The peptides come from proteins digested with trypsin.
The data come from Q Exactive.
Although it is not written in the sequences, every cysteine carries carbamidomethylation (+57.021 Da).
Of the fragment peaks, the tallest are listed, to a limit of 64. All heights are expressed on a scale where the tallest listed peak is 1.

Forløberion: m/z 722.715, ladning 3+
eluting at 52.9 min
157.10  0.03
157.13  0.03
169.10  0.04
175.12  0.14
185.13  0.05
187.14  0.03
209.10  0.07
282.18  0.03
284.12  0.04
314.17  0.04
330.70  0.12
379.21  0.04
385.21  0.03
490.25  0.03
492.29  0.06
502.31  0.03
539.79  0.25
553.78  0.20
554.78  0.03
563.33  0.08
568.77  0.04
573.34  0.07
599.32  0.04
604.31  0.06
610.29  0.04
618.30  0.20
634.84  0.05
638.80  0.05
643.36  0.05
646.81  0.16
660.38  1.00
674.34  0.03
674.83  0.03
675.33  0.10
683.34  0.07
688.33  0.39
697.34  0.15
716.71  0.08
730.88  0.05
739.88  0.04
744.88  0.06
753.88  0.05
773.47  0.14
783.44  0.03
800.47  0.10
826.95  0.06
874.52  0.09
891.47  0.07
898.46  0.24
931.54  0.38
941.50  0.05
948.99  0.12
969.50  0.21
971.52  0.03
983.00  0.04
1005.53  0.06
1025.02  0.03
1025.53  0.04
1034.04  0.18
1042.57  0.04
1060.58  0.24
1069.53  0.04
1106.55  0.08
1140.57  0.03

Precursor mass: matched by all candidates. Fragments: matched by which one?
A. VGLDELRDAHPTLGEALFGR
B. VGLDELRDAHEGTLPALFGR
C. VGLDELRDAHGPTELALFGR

Choice B (VGLDELRDAHEGTLPALFGR).

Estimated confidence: confident, 99%
Fragment annotation: y1+ +R 175.12, y3+ +FG 379.21, y4+ +L 492.29, y5+ +A 563.33, y6+ +P 660.38, y6++ 330.70, y7+ +L 773.47, y8+ +T 874.52, y9+ +G 931.54, y10+ +E 1060.58, y11++ +H 599.32, y12++ +A 634.84, y15++ +LRD 826.95, y16++ +E 891.47, y17++ +D 948.99, y18++ +L 1005.53, y19++ +G 1034.04, b2+ +VG 157.10, b4+ +LD 385.21, b8+ 898.46, b9+ +A 969.50, b10+ +H 1106.55, b10++ 553.78, b11++ +E 618.30, b12++ +G 646.81, b13++ +T 697.34, b14++ +L 753.88, y10-H2O+ 1042.57, b13-H2O++ 688.33, b14-H2O++ 744.88, precursor-H2O+++ 716.71, int(AL-CO) 157.13, int(PA) 169.10, int(AL) 185.13, int(AH) 209.10, int(LPA) 282.18